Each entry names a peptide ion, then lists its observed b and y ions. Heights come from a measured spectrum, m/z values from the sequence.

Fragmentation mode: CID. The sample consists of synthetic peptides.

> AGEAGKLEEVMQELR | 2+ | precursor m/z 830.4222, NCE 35
258.11 3 b3
288.20 9 y2
329.15 3 b4
386.17 5 b5
417.25 6 y3
514.26 11 b6
545.30 14 y4
627.35 22 b7
637.84 7 y10^2+
666.35 16 y11^2+
676.34 32 y5
701.87 22 y12^2+
756.39 13 b8
766.39 8 y13^2+
775.41 29 y6
794.90 6 y14^2+
885.43 10 b9
904.46 40 y7
984.50 12 b10
1033.50 82 y8
1115.54 9 b11
1146.58 100 y9
1243.60 5 b12
1274.68 8 y10
1331.70 14 y11
1372.64 10 b13
1402.74 3 y12
1485.73 6 b14

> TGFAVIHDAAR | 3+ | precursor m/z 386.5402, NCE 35
159.08 15 b2
285.14 9 y5^2+
306.14 8 b3
317.19 4 y3
341.69 9 y6^2+
377.18 6 b4
391.22 3 y7^2+
426.74 52 y8^2+
432.22 6 y4
456.73 3 b9^2+
476.25 2 b5
500.27 100 y9^2+
528.78 43 y10^2+
569.28 6 y5
682.36 3 y6

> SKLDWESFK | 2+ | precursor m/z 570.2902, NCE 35
216.13 19 b2
294.18 5 y2
329.22 11 b3
381.21 11 y3
444.25 16 b4
510.26 7 y4
526.77 13 y8^2+
630.32 3 b5
696.34 32 y5
759.37 7 b6
811.36 51 y6
846.40 3 b7
924.45 100 y7
993.47 6 b8

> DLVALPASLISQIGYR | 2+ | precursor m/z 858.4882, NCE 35
328.19 5 b3
338.18 6 y2
395.20 12 y3
399.22 11 b4
508.29 14 y4
512.31 22 b5
602.84 5 y11^2+
636.35 9 y5
659.38 3 y12^2+
680.40 1 b7
694.90 2 y13^2+
723.38 20 y6
744.43 3 y14^2+
767.43 3 b8
836.46 13 y7
880.51 6 b9
949.55 4 y8
993.60 13 b10
1036.58 5 y9
1080.63 6 b11
1107.62 2 y10
1204.67 100 y11
1208.69 7 b12
1317.75 6 y12
1321.77 14 b13
1378.79 9 b14
1388.79 4 y13
1541.86 3 b15

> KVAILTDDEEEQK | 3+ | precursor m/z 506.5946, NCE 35
147.11 1 y1
228.17 3 b2
263.19 7 b5^2+
267.13 3 y4^2+
275.17 7 y2
299.21 15 b3
313.72 31 b6^2+
331.65 6 y5^2+
371.23 19 b7^2+
389.17 19 y6^2+
404.21 19 y3
412.29 44 b4
428.74 24 b8^2+
446.68 47 y7^2+
493.26 22 b9^2+
497.20 66 y8^2+
525.38 62 b5
533.26 35 y4
553.75 19 y9^2+
557.78 24 b10^2+
610.29 6 y10^2+
622.31 18 b11^2+
626.42 29 b6
645.81 19 y11^2+
662.30 22 y5
686.34 100 b12^2+
695.34 3 y12^2+
741.45 13 b7
777.33 26 y6
856.48 7 b8
892.35 19 y7
985.52 1 b9
993.40 4 y8